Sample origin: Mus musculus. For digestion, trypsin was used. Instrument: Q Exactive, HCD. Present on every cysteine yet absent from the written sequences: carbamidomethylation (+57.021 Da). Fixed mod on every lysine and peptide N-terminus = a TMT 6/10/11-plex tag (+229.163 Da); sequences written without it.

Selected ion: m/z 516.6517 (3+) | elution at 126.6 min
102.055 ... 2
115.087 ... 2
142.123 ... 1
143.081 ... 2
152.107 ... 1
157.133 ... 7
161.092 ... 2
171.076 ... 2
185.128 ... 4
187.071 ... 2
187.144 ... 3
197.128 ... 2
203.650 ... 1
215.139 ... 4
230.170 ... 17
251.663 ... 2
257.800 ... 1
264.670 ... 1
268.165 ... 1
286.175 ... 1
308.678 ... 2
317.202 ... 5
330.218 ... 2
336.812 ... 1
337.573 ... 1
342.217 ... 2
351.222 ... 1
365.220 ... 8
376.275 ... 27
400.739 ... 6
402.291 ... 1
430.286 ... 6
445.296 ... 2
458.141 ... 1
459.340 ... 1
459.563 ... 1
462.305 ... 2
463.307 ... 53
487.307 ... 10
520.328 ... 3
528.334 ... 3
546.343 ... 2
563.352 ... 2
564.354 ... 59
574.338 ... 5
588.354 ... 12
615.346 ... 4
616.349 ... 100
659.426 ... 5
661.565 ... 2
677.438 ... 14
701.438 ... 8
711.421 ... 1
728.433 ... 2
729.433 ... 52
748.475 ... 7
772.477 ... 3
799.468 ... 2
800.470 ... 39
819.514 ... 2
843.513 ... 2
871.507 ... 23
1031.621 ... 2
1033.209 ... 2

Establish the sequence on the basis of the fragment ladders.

The precursor is at m/z 516.6517, its charge is 3+, and its neutral mass is 1546.933 Da.

In the y series, reading runs from the C-terminus and begins at water plus a proton (19.018):
y1 376.275: +357.257 = K(+229.16)
y2 463.307: +87.032 = S
y3 564.354: +101.047 = T
y4 677.438: +113.084 = L/I
y5 748.475: +71.037 = A
y6 819.514: +71.039 = A
Spacing between the final y ion and MH+: 728.43 = an unread stretch

b ladder as read from the N-terminus, with a proton (1.007) as the base:
b1 317.202: +316.195 = S with the terminal +229.16
b2 430.286: +113.084 = L/I
b3 487.307: +57.021 = G
b4 616.349: +129.042 = E
b5 729.433: +113.084 = L/I
b6 800.470: +71.037 = A
b7 871.507: +71.037 = A

Calculated mass 1546.934 Da; matched peptide SLGEIAALTSK. The mass differences alone cannot distinguish L from I.

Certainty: firm, 99%
Explained peaks:
- 102.055: imm E
- 115.087: int. AA-CO
- 143.081: int. AA
- 157.133: int. IA-CO
- 185.128: int. IA
- 187.071: int. GE
- 187.144: int. LT-CO
- 197.128: int. LT-H2O
- 215.139: int. LT
- 230.170: whole tag
- 268.165: int. ALT-H2O
- 286.175: int. ALT
- 317.202: b1
- 330.218: y4-H2O++
- 376.275: y1
- 402.291: a2
- 430.286: b2
- 445.296: y2-H2O
- 463.307: y2
- 487.307: b3
- 546.343: y3-H2O
- 564.354: y3
- 588.354: a4
- 616.349: b4
- 659.426: y4-H2O
- 677.438: y4
- 701.438: a5
- 711.421: b5-H2O
- 729.433: b5
- 748.475: y5
- 772.477: a6
- 800.470: b6
- 819.514: y6
- 843.513: a7
- 871.507: b7